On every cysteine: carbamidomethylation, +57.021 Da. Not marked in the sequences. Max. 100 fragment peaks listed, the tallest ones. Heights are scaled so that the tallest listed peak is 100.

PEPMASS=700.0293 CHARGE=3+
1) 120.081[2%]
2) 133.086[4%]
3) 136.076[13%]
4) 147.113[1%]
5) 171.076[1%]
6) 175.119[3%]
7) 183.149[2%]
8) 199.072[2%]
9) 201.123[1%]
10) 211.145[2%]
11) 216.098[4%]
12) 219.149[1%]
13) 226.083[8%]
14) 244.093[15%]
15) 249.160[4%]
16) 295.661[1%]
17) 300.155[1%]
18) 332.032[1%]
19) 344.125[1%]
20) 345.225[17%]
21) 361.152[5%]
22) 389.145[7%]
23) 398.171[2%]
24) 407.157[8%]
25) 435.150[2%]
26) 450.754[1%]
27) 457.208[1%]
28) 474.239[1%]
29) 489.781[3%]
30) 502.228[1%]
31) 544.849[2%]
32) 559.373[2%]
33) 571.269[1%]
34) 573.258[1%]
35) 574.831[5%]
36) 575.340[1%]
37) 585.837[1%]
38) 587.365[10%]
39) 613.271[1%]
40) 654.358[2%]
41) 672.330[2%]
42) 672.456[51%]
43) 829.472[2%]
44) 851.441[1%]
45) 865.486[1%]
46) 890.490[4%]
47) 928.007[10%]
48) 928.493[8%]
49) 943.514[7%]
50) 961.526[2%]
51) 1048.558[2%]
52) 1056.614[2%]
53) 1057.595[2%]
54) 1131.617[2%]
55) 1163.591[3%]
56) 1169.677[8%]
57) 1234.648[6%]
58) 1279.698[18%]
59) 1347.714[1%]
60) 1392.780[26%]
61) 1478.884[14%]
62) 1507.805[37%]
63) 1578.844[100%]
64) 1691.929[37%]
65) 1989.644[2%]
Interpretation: ENYIADIMGIAPRPPDIGR
Probability: 99%
Formula: C92H148N26O28S | Intensity explained: 66% | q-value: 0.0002
Fragment ions: 1578.844: y15, 1507.805: y14, 1691.929: y16, 1392.780: y13, 1279.698: y12, 345.225: y3, 244.093: b2, 136.076: imm. Y, 928.007: y17 2+, 226.083: b2-H2O, 407.157: b3, 389.145: b3-H2O, 574.831: y11 2+, 890.490: y8-NH3, 216.098: a2, 489.781: y9 2+, 175.119: y1, 654.358: y6, 961.526: y9-NH3, 502.228: b4-H2O, 300.155: int IAD

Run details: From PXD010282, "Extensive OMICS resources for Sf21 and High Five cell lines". Species in the dataset: Spodoptera frugiperda and Trichoplusia ni. Conditions of this sample: strain: High Five; material: cells; extract: tryptic peptides, high pH reversed-phase prefractionated; method: MaxQuant Andromeda peak list, HCD FTMS. The enzyme used for digestion was trypsin. Multiply charged fragments may be listed at their singly charged m/z, since the data were charge-deconvoluted.